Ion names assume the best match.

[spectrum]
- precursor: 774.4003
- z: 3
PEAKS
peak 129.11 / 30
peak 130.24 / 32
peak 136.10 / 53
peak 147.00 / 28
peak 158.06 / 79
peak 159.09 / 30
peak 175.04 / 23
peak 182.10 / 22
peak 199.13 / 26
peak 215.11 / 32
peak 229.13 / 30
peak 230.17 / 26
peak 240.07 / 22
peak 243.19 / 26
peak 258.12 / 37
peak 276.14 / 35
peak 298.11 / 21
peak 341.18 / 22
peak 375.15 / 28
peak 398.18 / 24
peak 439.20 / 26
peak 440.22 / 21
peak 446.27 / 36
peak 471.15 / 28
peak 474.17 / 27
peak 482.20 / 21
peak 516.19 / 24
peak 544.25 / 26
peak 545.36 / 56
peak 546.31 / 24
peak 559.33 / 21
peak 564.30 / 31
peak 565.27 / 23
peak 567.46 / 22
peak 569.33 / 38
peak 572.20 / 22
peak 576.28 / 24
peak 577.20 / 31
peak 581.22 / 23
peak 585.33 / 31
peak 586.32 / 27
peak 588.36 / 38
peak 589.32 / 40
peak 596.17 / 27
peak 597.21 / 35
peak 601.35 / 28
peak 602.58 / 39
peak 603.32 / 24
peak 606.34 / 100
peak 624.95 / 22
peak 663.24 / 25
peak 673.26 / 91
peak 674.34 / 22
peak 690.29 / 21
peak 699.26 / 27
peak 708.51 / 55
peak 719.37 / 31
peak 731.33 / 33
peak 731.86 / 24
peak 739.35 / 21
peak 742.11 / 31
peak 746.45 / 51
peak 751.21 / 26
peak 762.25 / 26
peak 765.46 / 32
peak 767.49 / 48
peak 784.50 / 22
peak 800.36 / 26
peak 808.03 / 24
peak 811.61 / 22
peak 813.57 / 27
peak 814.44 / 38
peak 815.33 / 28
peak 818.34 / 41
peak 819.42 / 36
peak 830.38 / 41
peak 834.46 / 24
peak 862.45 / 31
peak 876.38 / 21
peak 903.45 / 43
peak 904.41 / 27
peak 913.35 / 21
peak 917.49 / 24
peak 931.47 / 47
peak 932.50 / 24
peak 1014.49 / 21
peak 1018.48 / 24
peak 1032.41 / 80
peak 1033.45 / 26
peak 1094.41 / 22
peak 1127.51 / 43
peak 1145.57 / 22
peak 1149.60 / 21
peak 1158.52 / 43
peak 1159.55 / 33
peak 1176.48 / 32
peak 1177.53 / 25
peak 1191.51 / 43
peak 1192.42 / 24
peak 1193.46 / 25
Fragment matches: 147.00 y1 +K, 276.14 y2 +E, 375.15 y3 +V, 446.27 y4 +A, 545.36 y5 +V, 673.26 y6 +Q, 903.45 y8 +ET, 1032.41 y9 +E, 1145.57 y10 +L, 731.33 b6, 818.34 b7 +S, 931.47 b8 +I, 1018.48 b9 +S, 1176.48 b11 +GT, 129.11 y1-H2O, 800.36 b7-H2O, 1014.49 y9-H2O or b19-H2O++, 136.10 Y immonium, 546.31 y5 isotope, 674.34 y6 isotope, 904.41 y8 isotope, 932.50 b8 isotope, 1033.45 y9 isotope, 1177.53 b11 isotope
Leading candidate: KPYINDSISGTLEETQVAVEK - 99%
Modifications: none | Elemental formula: C101H165N25O37 | Calculated monoisotopic mass: 2320.1798 Da | Share of listed intensity explained: 28% | Cleavages seen: 13 of 20 | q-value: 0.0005 | From protein: Short-chain dehydrogenase/reductase SDR (Tery_2630, Q111J9) | Protein positions: 42-62 | Precursor neutral mass: 2320.179 Da | Stretches of unproven order: K1-D6, G10-T11, E14-T15

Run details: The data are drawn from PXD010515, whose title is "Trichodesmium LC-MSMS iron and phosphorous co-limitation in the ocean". The biological material was derived from Trichodesmium erythraeum IMS101. The sample: strain: IMS101. Proteins were digested with trypsin. Acquired on Orbitrap Fusion. Low-resolution MS/MS; allow 0.5 m/z on fragment masses.